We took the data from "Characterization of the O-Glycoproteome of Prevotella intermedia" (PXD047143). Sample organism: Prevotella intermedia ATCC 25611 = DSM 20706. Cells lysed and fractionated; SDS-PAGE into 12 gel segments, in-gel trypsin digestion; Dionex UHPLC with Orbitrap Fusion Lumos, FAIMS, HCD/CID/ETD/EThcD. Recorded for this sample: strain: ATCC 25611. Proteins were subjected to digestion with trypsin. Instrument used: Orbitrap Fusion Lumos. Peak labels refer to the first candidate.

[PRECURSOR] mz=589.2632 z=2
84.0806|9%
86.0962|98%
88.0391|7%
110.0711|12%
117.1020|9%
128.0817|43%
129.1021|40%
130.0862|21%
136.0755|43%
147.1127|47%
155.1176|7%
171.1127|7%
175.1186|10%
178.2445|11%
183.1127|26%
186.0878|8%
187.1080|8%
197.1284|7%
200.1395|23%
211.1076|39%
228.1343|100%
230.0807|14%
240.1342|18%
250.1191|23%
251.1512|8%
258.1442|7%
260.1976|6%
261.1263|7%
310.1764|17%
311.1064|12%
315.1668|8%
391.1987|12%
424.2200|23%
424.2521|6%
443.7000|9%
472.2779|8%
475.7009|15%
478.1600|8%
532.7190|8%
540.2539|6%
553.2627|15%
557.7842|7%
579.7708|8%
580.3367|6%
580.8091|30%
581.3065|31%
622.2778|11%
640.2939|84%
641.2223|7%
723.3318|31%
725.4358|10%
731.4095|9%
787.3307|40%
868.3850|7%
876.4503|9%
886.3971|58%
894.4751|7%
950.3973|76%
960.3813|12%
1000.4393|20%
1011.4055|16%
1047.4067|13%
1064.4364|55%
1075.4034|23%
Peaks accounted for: 147.1127 is y1 +K | 310.1764 is y2 +Y | 424.2200 is y3 +N | 553.2627 is y4 +E | 640.2939 is y5 +S | 787.3307 is y6 +M(ox) | 950.3973 is y7 +Y | 475.7009 is y7++ | 1064.4364 is y8 +N | 532.7190 is y8++ | 228.1343 is b2 +IN | 391.1987 is b3 +Y | 129.1021 is y1-H2O | 130.0862 is y1-NH3 | 622.2778 is y5-H2O | 723.3318 is y6-CH4SO | 886.3971 is y7-CH4SO | 443.7000 is y7-CH4SO++ | 1000.4393 is y8-CH4SO | 1047.4067 is y8-NH3 | 211.1076 is b2-NH3 | 200.1395 is a2 | 311.1064 is int. YM(ox) | 478.1600 is int. M(ox)SEN | 84.0806 is imm. K-NH3 | 86.0962 is imm. L/I | 136.0755 is imm. Y
Leading candidate: INYM(ox)SENYK 99%
Modifications: oxidation on M4 | Molecular formula: C51H76N12O18S | Calculated mass: 1176.5121 Da | Error: -0.2 ppm | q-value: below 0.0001 | Neutral mass: 1176.512 Da